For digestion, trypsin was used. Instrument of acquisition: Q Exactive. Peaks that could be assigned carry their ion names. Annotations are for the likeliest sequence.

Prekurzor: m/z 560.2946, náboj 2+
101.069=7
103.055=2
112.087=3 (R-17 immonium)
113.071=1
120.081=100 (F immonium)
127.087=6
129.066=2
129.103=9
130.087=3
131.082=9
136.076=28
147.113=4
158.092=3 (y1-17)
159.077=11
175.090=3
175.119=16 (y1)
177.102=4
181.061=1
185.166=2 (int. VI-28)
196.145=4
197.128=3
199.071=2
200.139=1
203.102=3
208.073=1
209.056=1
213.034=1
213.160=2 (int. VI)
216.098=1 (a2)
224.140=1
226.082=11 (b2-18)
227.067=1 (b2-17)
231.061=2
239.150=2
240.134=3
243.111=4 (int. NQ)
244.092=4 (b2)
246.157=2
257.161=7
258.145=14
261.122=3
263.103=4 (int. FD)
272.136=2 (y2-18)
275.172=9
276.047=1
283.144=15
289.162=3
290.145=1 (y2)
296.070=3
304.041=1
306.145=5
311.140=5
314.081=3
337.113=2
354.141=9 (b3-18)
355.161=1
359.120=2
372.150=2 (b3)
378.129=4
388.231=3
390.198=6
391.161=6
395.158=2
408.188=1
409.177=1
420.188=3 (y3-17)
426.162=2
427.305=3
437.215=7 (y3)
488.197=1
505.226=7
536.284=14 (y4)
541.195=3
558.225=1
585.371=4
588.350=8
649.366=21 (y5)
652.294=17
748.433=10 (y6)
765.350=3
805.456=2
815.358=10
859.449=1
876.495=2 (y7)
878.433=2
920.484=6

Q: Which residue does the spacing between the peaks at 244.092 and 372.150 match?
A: gap=128.058; residue=glutamine (Q); residue mass=128.059

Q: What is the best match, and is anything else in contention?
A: ENQVIVFDR
Est. probability: 99%
Lower-ranked matches: nothing close
Another precursor seems to contribute: TGFYFDDQK (2+, m/z 560.75): y1 147.113, b2 159.077, y2 275.172, b3 306.145, y3 390.198, y4 505.226, y5 652.294, y6 815.358